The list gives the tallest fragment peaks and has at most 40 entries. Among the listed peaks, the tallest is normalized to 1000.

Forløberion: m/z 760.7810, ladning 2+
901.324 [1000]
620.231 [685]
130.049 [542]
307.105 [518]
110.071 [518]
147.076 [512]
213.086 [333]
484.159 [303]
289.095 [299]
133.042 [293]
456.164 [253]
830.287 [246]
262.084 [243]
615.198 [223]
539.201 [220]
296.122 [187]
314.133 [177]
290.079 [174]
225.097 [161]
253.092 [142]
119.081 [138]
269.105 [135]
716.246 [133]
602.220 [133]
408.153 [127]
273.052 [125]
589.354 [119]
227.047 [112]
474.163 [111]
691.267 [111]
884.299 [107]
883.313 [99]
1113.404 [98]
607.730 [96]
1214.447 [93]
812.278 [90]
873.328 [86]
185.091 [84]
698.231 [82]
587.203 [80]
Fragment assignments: y1 +Q 147.076, y2 +C[Carbamidomethyl] 307.105, y3 +T 408.153, y5 +PD 620.231, y6 +A 691.267, b4 484.159, b5 +M 615.198, b6 +T 716.246, b7 +N 830.287, b8 +A 901.324, b10 +PD 1113.404, b11 +T 1214.447, b11^2+ 607.730, y1-NH3 130.049, y2-H2O 289.095, y2-NH3 290.079, y5-H2O 602.220, b6-H2O 698.231, b7-H2O 812.278, b8-H2O 883.313, b8-NH3 884.299, a4 456.164, a5 587.203, a8 873.328, internal-PD-CO 185.091, internal-PD 213.086, internal-DH-CO 225.097, internal-DH 253.092, internal-TC[Carbamidomethyl] 262.084, internal-HM 269.105, internal-PDT-H2O 296.122, internal-PDT 314.133, internal-PDTC[Carbamidomethyl] 474.163, immonium H 110.071, immonium C(cam) 133.042
Best match: AC[Carbamidomethyl]DHMTNAPDTC[Carbamidomethyl]Q (99%)
Chemical formula: C57H89N19O24S3 | Share of listed intensity explained: 92% | Backbone bonds with an ion: 8 of 12 | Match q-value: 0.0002 | Precursor neutral mass: 1519.547 Da | Stretches of unproven order: A1-H4, P9-D10

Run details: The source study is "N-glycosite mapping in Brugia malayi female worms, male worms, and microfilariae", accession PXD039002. Sample from Brugia malayi. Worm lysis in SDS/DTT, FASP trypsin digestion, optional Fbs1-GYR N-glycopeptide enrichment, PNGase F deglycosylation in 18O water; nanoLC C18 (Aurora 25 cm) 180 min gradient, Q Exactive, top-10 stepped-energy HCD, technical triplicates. Conditions of this sample: material: microfilariae; time: microfilariae; treatment: PNGase F deglycosylation in 18O water; extract: total tryptic peptides (no enrichment). Digested with trypsin. The peptide ions were fragmented by HCD; the mass spectrometer was Q Exactive.